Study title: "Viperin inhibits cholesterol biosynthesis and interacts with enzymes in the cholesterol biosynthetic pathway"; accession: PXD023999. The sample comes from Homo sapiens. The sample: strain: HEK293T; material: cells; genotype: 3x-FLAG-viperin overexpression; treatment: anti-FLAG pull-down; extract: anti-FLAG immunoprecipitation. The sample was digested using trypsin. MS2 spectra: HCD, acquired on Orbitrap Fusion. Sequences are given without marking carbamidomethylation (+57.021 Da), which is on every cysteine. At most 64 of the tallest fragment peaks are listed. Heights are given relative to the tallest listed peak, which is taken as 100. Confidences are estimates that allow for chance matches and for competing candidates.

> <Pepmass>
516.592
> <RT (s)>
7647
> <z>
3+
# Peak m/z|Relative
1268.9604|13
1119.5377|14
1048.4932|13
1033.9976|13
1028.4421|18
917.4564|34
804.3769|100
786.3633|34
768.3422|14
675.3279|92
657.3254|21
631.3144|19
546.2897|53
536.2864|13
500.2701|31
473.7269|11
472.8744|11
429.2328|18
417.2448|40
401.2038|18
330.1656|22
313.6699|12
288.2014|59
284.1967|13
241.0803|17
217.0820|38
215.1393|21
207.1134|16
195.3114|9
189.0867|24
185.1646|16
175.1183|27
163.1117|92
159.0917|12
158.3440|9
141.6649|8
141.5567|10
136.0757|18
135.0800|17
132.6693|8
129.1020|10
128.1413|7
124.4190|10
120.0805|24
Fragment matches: 175.12 [y1+]; 189.09 [a2+]; 217.08 [b2+]; 284.20 [internal-LVA]; 288.20 [y2+]; 330.17 [b3+]; 417.24 [y3+]; 429.23 [b4+]; 500.27 [b5+]; 546.29 [y4+]; 631.31 [b6+]; 657.33 [y5-H2O+]; 675.33 [y5+]; 786.36 [y6-H2O+]; 804.38 [y6+]; 917.46 [y7+]; 1048.49 [y8+]; 1119.54 [y9+]
Best hit: SELVAMLEEEELR, high, 99%
Share of listed intensity explained: 60% | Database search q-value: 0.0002 | Protein: ADP-ribosylation factor-like protein 1 (ARL1, P40616) | Species: Homo sapiens | Residues the ladder does not order: S1-E2